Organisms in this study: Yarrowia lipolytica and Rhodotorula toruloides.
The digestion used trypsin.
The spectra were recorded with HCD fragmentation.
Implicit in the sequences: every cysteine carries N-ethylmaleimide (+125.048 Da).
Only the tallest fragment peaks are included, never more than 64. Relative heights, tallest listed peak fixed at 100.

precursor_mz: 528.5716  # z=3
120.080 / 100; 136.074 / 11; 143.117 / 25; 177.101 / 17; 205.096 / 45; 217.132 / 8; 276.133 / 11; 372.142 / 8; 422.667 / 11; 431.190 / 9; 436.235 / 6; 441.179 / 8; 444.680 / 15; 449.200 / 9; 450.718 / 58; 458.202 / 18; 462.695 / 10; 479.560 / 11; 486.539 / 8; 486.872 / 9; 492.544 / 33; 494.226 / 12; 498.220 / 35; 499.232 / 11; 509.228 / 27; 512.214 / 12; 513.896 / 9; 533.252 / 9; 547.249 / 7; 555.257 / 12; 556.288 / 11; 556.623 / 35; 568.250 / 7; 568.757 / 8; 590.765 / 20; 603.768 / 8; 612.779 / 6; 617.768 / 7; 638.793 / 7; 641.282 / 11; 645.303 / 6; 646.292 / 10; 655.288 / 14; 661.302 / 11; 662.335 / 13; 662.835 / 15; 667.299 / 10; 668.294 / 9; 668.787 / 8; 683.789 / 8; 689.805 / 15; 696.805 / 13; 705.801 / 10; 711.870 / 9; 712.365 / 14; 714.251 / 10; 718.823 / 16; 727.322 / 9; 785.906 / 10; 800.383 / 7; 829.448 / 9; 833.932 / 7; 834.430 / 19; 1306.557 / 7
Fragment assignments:
y5	714.25
y7^2 +PL	462.70
y13^2	718.82
b2 +FG	205.10
b3 +A	276.13
b6 +EAA	547.25
b5-18	458.20
a2	177.10
imm. F	120.08
Candidates:
1. FGAEAAIPLQQETR + an iron(III) ion in place of three protons (+52.911 Da) (site open) (35%)